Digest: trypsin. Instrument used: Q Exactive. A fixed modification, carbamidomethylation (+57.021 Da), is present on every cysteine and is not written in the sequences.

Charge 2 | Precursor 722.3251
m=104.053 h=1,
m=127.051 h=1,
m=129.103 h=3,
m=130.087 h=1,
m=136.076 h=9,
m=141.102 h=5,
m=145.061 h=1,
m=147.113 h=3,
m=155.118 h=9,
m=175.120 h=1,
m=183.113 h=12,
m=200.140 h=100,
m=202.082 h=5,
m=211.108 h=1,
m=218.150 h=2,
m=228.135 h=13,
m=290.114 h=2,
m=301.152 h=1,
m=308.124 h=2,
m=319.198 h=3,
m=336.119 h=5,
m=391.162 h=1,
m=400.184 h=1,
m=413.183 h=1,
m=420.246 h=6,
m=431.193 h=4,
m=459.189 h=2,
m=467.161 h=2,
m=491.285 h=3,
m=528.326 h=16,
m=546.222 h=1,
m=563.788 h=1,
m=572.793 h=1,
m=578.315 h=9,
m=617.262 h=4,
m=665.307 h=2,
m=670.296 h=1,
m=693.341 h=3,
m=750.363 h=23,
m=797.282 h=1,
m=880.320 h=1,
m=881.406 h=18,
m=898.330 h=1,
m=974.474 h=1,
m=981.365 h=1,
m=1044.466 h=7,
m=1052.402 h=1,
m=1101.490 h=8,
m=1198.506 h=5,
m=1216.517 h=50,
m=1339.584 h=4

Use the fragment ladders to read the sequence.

The uncharged mass of the precursor at m/z 722.3251 (2+) is 1442.636 Da.

y ions: C-terminus first, starting mass water plus a proton (19.018):
y1 147.113: +128.095 = K
y2 218.150: +71.037 = A
y3 319.198: +101.048 = T
y4 420.246: +101.048 = T
y5 491.285: +71.039 = A
y6 578.315: +87.030 = S
y7 693.341: +115.026 = D
y8 750.363: +57.022 = G
y9 881.406: +131.043 = M
y10 1044.466: +163.060 = Y
y11 1101.490: +57.024 = G
y12 1216.517: +115.027 = D
What is left from the last y ion to MH+: 227.13 = possibly A + R, or L/I + N, or Q + V

Stepping through the b ions from the N-terminus, beginning from a proton (1.007):
b2 228.135: +227.128 = possibly A + R, or L/I + N, or Q + V
b4 400.184: +172.049 = possibly D + G

So far the sequence reads {227.128}DGYMGDSATTAK, with masses in place of the unread parts.

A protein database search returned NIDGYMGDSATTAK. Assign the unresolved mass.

The gap of 227.128 is NI, calculated 227.127.
Calculated mass 1442.635 Da; observed 1442.636 Da.

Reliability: 99%
Annotation: M immonium (104.053), y1-H2O (129.103), y1-NH3 (130.087), Y immonium (136.076), y1 (147.113), a2 (200.140), b2-NH3 (211.108), y2 (218.150), b2 (228.135), y3 (319.198), DGY internal (336.119), b4 (400.184), y4 (420.246), DGYM internal (467.161), y5 (491.285), b5-NH3 (546.222), y6 (578.315), y13++ (665.307), y7 (693.341), y8 (750.363), y9 (881.406), y10 (1044.466), y11 (1101.490), y12-H2O (1198.506), y12 (1216.517)